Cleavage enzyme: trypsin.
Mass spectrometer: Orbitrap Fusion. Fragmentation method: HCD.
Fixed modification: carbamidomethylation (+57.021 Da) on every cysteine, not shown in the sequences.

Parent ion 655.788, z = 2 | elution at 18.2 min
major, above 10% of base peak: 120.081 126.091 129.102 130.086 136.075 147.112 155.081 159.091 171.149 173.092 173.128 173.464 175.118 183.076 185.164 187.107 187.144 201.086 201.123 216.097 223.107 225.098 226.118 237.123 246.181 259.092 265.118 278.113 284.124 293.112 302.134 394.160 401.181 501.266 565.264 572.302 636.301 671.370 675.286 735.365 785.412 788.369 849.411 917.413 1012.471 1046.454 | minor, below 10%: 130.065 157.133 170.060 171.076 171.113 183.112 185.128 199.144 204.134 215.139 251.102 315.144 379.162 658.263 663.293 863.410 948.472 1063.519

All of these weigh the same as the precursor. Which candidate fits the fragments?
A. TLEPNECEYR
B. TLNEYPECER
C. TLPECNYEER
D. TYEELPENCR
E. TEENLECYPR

(D)
Matches (b and y ions) = 2 for A, 2 for B, 2 for C, 7 for D and 1 for E.

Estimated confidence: firm, 99%
Fragment annotation:
  175.118 y1 +R
  675.286 y5
  788.369 y6 +L
  917.413 y7 +E
  1046.454 y8 +E
  265.118 b2 +TY
  394.160 b3 +E
  658.263 y5-NH3
  237.123 a2
  136.075 Y immonium